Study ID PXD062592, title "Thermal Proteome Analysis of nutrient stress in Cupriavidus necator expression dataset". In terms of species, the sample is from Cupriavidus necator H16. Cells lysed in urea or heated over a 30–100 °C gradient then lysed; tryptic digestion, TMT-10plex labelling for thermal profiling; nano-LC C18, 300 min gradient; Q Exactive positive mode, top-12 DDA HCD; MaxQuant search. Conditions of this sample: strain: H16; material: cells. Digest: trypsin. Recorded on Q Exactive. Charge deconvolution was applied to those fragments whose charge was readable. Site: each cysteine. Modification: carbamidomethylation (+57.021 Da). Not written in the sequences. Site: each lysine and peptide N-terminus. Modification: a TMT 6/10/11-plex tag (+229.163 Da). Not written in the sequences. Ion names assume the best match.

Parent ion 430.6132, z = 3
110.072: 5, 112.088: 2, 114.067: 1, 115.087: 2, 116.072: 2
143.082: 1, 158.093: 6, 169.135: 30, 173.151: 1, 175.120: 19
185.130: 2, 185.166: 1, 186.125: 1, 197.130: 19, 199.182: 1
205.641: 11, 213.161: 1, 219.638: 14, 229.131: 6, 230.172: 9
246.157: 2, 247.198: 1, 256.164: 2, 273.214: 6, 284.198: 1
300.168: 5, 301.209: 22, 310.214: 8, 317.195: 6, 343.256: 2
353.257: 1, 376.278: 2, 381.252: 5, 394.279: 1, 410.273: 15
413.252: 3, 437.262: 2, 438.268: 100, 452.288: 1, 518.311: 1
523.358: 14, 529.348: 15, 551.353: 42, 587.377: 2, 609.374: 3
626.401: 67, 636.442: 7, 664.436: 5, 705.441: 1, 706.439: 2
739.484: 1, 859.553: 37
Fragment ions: 175.120: y1, 246.157: y2, 317.195: y3, 529.348: y5, 626.401: y6, 739.484: y7, 301.209: b1, 438.268: b2, 219.638: b2^2+, 551.353: b3, 664.436: b4, 381.252: b5^2+, 158.093: y1-NH3, 229.131: y2-NH3, 300.168: y3-NH3, 413.252: y4-NH3, 609.374: y6-NH3, 273.214: a1, 410.273: a2, 523.358: a3, 636.442: a4, 115.087: int(AA-CO), 143.082: int(AA), 169.135: int(PV-CO), 185.130: int(LA), 185.166: int(VL-CO), 197.130: int(PV), 213.161: int(VL), 284.198: int(VLA), 310.214: int(IPV), 452.288: int(PVLAA), 110.072: immonium H, 112.088: immonium R-NH3, 230.172: whole tag
Candidate: AHLIPVLAAR (50%); alternatively AHLLPVLAAR (50%)
The I/L forms fit the peaks equally well.